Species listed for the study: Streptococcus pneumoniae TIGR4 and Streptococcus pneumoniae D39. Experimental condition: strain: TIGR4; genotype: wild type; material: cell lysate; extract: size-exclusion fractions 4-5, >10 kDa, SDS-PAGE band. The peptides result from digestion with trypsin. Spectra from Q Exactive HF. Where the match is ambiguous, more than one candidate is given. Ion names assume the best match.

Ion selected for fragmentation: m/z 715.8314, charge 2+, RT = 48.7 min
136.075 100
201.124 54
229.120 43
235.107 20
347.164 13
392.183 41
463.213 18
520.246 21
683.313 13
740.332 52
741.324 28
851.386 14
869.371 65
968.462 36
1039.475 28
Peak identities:
y5	520.25
y6	683.31
y7	740.33
y8	869.37
y9	968.46
y10	1039.48
b2	229.12
b3	392.18
b4	463.21
a2	201.12
internal-YA	235.11
Imm-Y	136.08
Proposed sequence: DLYAVEGYSSGNR
Posterior probability: 99%
Mods: none | Matched intensity: 90% | Bonds covered: 7 of 12 | From protein: Zinc metalloprotease ZmpB (zmpB, Q9L7Q2) | Residues: 1018-1030 | Protein's organism: Streptococcus pneumoniae | Order taken from the database: D1-L2, S9-R13